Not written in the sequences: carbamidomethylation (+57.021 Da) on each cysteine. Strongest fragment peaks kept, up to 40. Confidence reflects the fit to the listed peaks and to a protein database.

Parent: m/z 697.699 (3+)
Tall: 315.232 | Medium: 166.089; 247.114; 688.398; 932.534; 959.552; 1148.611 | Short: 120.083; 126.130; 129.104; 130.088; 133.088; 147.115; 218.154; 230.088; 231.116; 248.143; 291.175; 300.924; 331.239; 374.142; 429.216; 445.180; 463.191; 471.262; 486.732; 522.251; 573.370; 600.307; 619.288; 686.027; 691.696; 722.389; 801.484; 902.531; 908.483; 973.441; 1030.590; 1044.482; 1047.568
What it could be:
1. QFDAGKLDDAAGTIDELLAK 99%
Monoisotopic mass: 2090.0532 Da; Backbone bonds with an ion: 10 of 19; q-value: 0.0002; Precursor neutral mass: 2090.075 Da
Peak assignments: [(120.083, "imm(F)"), (129.104, "y1-H2O+"), (130.088, "y1-NH3+"), (147.115, "y1+"), (218.154, "y2+"), (248.143, "a2+"), (331.239, "y3+"), (374.142, "b3-NH3+"), (429.216, "b8-H2O++"), (445.180, "b4-NH3+"), (486.732, "b9-H2O++"), (522.251, "b10-H2O++"), (573.370, "y5+"), (688.398, "y6+"), (691.696, "prec-H2O+++"), (801.484, "y7+"), (902.531, "y8+"), (908.483, "y18++"), (959.552, "y9+"), (973.441, "b9-NH3+"), (1030.590, "y10+"), (1044.482, "b10-NH3+")]
Probable co-eluting peptide: VM[+15.9949]TDPIADFLTR (2+), giving b2+ 247.114, b4+ 463.191, y6+ 722.389, y8+ 932.534, y9+ 1047.568, y10+ 1148.611

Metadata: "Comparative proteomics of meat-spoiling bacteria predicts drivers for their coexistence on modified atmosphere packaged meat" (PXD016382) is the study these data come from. Sample conditions: material: bacterial cells; medium: meat simulation medium; time: exponential growth phase. Peptides were produced with trypsin as the protease. Precursors were fragmented using HCD; instrument: Q Exactive HF-X.